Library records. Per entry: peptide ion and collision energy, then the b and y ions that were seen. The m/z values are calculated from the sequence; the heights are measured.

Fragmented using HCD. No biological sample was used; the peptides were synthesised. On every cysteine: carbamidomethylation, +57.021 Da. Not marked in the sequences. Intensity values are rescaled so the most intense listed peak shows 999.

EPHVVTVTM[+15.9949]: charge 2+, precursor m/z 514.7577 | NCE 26
166.053 999 y1+
227.103 10 b2+
267.101 819 y2+
364.162 20 b3+
366.169 40 y3+
432.235 20 b8++
463.230 70 b4+
467.217 30 y4+
562.298 110 b5+
663.346 120 b6+
762.414 210 b7+
863.462 270 b8+

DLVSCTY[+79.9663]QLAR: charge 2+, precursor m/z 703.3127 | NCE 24
175.119 60 y1+
229.118 609 b2+
246.156 70 y2+
328.187 260 b3+
359.240 40 y3+
415.219 100 b4+
487.299 40 y4+
496.207 120 y7++
539.723 400 y8++
589.257 360 y9++
645.799 10 y10++
730.328 110 y5+
831.376 230 y6+
991.407 230 y7+
1078.439 999 y8+
1160.469 30 b9+
1177.507 100 y9+

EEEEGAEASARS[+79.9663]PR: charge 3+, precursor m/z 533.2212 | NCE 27
175.119 30 y1+
259.092 210 b2+
272.172 480 y2+
377.174 50 y6++
388.135 10 b3+
412.692 160 y7++
477.214 270 y8++
512.732 110 y9++
541.243 999 y10++
605.764 390 y11++
666.308 20 y5+
670.286 360 y12++
734.807 40 y13++
753.340 20 y6+
824.377 20 y7+

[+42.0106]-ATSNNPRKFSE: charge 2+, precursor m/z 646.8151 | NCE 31
148.060 140 y1+
215.103 460 b2+
235.092 330 y2+
302.135 120 b3+
382.161 60 y3+
382.208 50 y6++
416.178 60 b4+
439.230 130 y7++
456.238 20 b8++
496.251 170 y8++
510.256 120 y4+
529.773 320 b9++
530.221 50 b5+
539.767 480 y9++
573.289 220 b10++
590.291 829 y10++
666.357 80 y5+
763.410 999 y6+
783.374 70 b7+
877.453 360 y7+
911.469 180 b8+
991.496 340 y8+
1058.538 50 b9+
1078.528 390 y9+
1145.570 20 b10+
1179.575 80 y10+

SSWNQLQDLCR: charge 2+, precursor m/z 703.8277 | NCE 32
175.071 87 b2+
175.119 434 y1+
335.150 326 y2+
361.151 87 b3+
448.234 423 y3+
475.194 109 b4+
563.261 640 y4+
603.252 76 b5+
691.319 999 y5+
804.403 988 y6+
932.462 510 y7+
1046.505 815 y8+
1232.584 98 y9+

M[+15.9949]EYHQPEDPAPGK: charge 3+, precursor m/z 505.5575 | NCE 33
147.113 130 y1+
204.134 120 y2+
235.142 150 y5++
277.085 50 b2+
289.107 10 b4++
301.187 999 y3+
353.137 60 b5++
372.224 90 y4+
405.703 170 y8++
440.149 50 b3+
466.184 20 b7++
469.277 609 y5+
523.698 50 b8++
538.262 20 y10++
572.224 10 b9++
577.208 80 b4+
584.304 130 y6+
619.794 30 y11++
684.315 10 y12++
705.266 110 b5+
713.346 50 y7+
810.399 220 y8+
1046.388 40 b8+

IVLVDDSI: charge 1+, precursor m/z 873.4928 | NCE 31
132.102 10 y1+
213.160 999 b2+
219.134 70 y2+
326.244 749 b3+
334.161 30 y3+
425.312 60 b4+
449.188 40 y4+
540.339 30 b5+
548.256 60 y5+
655.366 30 b6+
661.340 40 y6+
742.398 10 b7+
760.409 20 y7+